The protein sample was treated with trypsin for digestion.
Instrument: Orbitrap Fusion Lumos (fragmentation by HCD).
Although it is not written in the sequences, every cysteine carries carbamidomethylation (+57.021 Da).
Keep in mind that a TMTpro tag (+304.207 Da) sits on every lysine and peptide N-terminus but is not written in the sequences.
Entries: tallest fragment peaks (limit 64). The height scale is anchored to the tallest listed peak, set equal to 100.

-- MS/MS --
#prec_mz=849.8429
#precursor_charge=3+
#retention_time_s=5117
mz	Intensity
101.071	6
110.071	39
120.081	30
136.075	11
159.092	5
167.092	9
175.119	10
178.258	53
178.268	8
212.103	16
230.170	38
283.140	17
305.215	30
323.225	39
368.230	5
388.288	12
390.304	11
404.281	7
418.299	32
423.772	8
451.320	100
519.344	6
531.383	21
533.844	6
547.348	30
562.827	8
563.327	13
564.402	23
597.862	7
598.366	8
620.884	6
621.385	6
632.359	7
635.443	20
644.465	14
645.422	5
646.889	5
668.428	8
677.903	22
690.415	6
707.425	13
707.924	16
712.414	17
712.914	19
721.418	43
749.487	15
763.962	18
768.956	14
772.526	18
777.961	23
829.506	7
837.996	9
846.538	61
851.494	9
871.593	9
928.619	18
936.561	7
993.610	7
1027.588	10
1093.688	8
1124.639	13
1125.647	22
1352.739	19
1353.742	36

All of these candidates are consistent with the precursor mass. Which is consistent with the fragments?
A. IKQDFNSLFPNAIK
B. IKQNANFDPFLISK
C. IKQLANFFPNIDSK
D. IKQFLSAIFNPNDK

A - IKQDFNSLFPNAIK. b and y ions with a match: 15 for A, 2 for B, 4 for C and 2 for D.

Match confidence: very strong, 99%
What each peak is: y1 +K at 451.320 | y2 +I at 564.402 | y3 +A at 635.443 | y4 +N at 749.487 | y5 +P at 846.538 | y5++ at 423.772 | y6 +F at 993.610 | b1 +I at 418.299 | b4 +KQD at 1093.688 | b4++ at 547.348 | b5++ +F at 620.884 | b6++ +N at 677.903 | b7++ +S at 721.418 | b8++ +L at 777.961 | b9++ +F at 851.494 | y5-NH3 at 829.506 | b7-H2O++ at 712.414 | b8-H2O++ at 768.956 | a1 at 390.304 | internal PN at 212.103 | internal PNA at 283.140 | immonium Q at 101.071 | immonium F at 120.081 | cleaved tag at 305.215 | b5++ isotope at 621.385 | b7-H2O++ isotope at 712.914